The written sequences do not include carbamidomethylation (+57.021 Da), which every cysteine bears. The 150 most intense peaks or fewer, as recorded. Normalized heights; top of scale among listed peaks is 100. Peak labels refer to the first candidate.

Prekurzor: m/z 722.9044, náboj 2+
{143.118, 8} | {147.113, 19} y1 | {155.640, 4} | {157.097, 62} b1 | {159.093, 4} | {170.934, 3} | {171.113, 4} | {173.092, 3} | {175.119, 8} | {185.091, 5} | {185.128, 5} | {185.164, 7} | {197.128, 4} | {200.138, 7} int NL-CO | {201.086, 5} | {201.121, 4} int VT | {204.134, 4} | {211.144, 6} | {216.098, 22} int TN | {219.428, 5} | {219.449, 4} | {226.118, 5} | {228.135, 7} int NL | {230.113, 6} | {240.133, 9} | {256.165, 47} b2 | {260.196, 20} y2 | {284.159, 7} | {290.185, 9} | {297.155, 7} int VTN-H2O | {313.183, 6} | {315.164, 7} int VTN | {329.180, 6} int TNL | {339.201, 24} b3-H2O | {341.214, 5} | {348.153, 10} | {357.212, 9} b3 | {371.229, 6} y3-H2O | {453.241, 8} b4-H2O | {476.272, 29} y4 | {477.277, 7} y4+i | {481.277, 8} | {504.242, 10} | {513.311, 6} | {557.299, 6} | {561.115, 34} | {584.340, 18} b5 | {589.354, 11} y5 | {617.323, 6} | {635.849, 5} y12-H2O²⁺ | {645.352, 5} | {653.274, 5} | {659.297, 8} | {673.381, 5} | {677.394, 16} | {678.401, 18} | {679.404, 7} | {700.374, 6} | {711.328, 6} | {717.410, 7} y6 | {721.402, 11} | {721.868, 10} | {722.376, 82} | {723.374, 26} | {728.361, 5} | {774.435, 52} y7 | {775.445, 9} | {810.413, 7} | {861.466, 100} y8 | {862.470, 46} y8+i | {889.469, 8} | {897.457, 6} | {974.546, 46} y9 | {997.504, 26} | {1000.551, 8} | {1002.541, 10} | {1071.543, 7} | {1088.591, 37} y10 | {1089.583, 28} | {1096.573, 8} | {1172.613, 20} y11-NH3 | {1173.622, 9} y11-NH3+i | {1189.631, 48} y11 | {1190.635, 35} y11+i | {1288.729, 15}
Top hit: (carb)-LVTNLSGQLSELK, confident
Modified residues: carbamylation on the N-terminus; Elemental formula: C62H109N17O22; Monoisotopic mass: 1443.7933 Da; Precursor mass error: +0.6 ppm; Protein: Inositol 1,4,5-trisphosphate-gated calcium channel ITPR1 (ITPR1, Q14643); Residues: 2716-2728; Protein's organism: Homo sapiens

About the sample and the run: The sample originates from Homo sapiens. Proteolysis was carried out with trypsin. Tandem mass spectra were obtained by HCD.